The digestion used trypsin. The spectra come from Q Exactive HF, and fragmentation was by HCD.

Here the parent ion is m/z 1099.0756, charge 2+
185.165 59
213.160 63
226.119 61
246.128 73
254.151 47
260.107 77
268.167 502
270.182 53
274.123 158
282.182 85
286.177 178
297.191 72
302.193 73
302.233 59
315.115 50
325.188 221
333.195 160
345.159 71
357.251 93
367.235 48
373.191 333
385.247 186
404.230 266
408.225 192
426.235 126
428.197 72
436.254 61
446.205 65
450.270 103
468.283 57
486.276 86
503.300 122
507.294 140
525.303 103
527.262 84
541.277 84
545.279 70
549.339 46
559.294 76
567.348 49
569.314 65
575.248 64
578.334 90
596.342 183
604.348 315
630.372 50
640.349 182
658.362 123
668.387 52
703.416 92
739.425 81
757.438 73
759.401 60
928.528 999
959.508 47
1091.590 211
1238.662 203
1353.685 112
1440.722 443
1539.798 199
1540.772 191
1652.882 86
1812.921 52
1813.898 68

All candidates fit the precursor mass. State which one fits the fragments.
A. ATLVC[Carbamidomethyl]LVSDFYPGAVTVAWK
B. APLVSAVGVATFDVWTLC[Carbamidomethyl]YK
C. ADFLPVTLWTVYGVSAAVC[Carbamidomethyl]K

Answer: A
Ion matches (b and y): 18 for A, 2 for B and 0 for C.

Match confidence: 99%
Assigned peaks: 185.165 int LV-CO | 213.160 int LV | 226.119 int PGA | 246.128 int C[Carbamidomethyl]L-CO | 260.107 int VC[Carbamidomethyl] | 268.167 b3-H2O | 274.123 int C[Carbamidomethyl]L | 286.177 b3 | 325.188 int PGAV | 333.195 y2 | 357.251 a4 | 367.235 b4-H2O | 373.191 int LVC[Carbamidomethyl] | 385.247 b4 | 404.230 y3 | 426.235 int PGAVT | 486.276 y4-NH3 | 503.300 y4 | 525.303 int PGAVTV | 527.262 b5-H2O | 545.279 b5 | 604.348 y5 | 640.349 b6-H2O | 658.362 b6 | 703.416 y6 | 739.425 b7-H2O | 757.438 b7 | 928.528 y9 | 1091.590 y10 | 1238.662 y11 | 1353.685 y12 | 1440.722 y13 | 1539.798 y14 | 1652.882 y15 | 1812.921 y16